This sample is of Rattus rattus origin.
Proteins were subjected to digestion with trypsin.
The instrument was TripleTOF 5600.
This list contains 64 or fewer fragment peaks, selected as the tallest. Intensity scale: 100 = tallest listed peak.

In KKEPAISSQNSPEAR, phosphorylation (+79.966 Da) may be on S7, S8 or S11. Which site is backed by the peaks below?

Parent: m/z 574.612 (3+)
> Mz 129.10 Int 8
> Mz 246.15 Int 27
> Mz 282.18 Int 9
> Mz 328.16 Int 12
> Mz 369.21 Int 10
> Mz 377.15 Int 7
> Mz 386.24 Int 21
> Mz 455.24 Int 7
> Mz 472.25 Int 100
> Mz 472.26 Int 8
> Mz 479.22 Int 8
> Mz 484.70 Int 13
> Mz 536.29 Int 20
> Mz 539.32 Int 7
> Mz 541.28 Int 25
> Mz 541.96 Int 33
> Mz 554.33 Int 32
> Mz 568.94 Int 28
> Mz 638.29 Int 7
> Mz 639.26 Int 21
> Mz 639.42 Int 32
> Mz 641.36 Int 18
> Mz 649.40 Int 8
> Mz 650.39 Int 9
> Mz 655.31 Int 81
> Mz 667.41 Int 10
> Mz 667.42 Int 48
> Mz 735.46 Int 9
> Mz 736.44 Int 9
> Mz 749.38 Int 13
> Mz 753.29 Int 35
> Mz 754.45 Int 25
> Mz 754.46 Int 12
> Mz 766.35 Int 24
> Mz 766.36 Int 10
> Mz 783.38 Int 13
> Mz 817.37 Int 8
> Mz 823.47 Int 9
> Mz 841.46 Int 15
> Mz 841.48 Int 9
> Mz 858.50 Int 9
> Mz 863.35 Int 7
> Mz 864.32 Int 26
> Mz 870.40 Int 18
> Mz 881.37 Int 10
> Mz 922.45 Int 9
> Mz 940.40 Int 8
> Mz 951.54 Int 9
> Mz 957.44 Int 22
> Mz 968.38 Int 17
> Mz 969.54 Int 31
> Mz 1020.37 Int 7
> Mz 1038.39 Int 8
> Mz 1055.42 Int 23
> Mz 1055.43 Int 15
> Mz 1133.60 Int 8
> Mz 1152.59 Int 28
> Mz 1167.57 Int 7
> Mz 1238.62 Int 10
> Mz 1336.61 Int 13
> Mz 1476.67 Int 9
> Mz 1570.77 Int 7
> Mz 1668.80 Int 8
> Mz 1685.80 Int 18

The peptide is KKEPAISSQNS[Phospho]PEAR; the site is S11. A fit to y5 at 639.26, y6 at 753.29 and b9 at 969.54 is obtained with S11 and not with S8. Checked against y6 at 753.29, b7 at 754.45 and b9 at 969.54: S11 fits, no fit for S7.

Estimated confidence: very high
Peak annotations: 246.15 is y2 | 472.25 is y4 | 639.26 is y5 | 753.29 is y6 | 377.15 is y6²⁺ | 881.37 is y7 | 968.38 is y8 | 484.70 is y8²⁺ | 1055.42 is y9 | 1336.61 is y12 | 129.10 is b2²⁺ | 386.24 is b3 | 554.33 is b5 | 667.41 is b6 | 754.45 is b7 | 841.48 is b8 | 969.54 is b9 | 1476.67 is b13 | 541.28 is y5-H3PO4 | 655.31 is y6-H3PO4 | 328.16 is y6-H3PO4²⁺ | 783.38 is y7-H3PO4 | 863.35 is y7-H2O | 864.32 is y7-NH3 | 870.40 is y8-H3PO4 | 957.44 is y9-H3PO4 | 1038.39 is y9-NH3 | 479.22 is y9-H3PO4²⁺ | 1238.62 is y12-H3PO4 | 369.21 is b3-NH3 | 649.40 is b6-H2O | 650.39 is b6-NH3 | 736.44 is b7-H2O | 823.47 is b8-H2O | 951.54 is b9-H2O | 1152.59 is b11-H3PO4 | 639.42 is a6 | 541.96 is prec-H3PO4³⁺ | 568.94 is prec-NH3³⁺ | 282.18 is internal PAI